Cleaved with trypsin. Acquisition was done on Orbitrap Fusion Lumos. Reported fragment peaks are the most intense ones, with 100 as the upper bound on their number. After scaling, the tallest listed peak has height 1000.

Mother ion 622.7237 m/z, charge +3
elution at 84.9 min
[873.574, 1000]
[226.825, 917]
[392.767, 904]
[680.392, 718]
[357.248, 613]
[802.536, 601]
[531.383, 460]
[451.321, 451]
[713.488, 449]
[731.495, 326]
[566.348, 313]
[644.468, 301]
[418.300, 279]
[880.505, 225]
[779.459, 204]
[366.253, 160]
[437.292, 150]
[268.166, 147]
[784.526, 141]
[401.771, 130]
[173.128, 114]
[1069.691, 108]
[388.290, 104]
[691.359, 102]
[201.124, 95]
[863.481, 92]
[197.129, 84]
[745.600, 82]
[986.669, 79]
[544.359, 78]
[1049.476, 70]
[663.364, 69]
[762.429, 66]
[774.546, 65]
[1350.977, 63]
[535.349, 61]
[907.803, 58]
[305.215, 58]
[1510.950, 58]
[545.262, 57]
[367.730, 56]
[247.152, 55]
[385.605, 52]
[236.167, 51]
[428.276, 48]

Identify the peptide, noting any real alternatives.
(tmtpro)-ILLSAAITVNDK(tmtpro) (0.99)

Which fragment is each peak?
451.321 y(1)
566.348 y(2)
680.392 y(3)
779.459 y(4)
880.505 y(5)
418.300 b(1)
531.383 b(2)
644.468 b(3)
731.495 b(4)
802.536 b(5)
873.574 b(6)
663.364 y(3)-NH3
762.429 y(4)-NH3
863.481 y(5)-NH3
713.488 b(4)-H2O
784.526 b(5)-H2O
1069.691 b(8)-H2O
774.546 a(5)
173.128 int LS-CO
201.124 int LS
305.215 tag ion

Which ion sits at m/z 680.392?
m/z 680.392 is y(3): the last 3 residues (NDK), charge 1+.

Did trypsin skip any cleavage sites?
None.

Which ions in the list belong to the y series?
y1, y2, y3, y4 and y5.

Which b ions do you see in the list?
b1, b2, b3, b4, b5 and b6.